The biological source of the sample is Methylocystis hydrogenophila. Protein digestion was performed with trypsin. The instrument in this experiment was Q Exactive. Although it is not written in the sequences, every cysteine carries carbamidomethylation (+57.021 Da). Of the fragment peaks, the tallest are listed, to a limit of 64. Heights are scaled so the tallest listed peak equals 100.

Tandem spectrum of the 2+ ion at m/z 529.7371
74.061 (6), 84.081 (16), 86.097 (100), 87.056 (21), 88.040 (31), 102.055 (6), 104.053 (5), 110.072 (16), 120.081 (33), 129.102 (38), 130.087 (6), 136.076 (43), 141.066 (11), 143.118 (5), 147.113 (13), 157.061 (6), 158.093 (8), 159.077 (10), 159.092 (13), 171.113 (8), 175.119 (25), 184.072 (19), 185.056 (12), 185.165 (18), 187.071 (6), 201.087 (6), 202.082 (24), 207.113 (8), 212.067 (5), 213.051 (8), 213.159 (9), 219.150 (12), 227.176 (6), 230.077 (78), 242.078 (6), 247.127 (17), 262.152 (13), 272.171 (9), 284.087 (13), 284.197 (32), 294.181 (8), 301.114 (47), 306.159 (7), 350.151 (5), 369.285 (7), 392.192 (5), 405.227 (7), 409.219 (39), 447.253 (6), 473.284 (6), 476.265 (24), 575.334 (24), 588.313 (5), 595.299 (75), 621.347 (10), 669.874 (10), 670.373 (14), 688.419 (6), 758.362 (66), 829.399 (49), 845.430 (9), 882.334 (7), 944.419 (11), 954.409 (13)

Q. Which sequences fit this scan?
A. NDAYWFSR
P(correct): 0.99

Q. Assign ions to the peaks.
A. y1 = 175.119, y2 = 262.152, y3 = 409.219, y4 = 595.299, y5 = 758.362, y6 = 829.399, y7 = 944.419, b2 = 230.077, b3 = 301.114, y1-NH3 = 158.093, y3-NH3 = 392.192, b2-H2O = 212.067, b2-NH3 = 213.051, b3-NH3 = 284.087, a1 = 87.056, a2 = 202.082, internal DA-CO = 159.077, internal DA = 187.071, internal YW = 350.151, imm. D = 88.040, imm. F = 120.081, imm. Y = 136.076, imm. W = 159.092

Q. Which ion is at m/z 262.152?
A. The m/z 262.152 peak is y2, meaning the last 2 residues (SR), charge 1+.

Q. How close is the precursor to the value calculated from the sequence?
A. By calculation the m/z is 529.7381, which means an error of -2.0 ppm.

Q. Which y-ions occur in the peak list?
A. y1, y2, y3, y4, y5, y6 and y7.

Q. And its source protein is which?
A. DUF403 domain-containing protein (LMG27198_40160, A0A9W6GXW6, Methylocystis echinoides), residues 204 to 211; number of other genes with the same peptide: 2.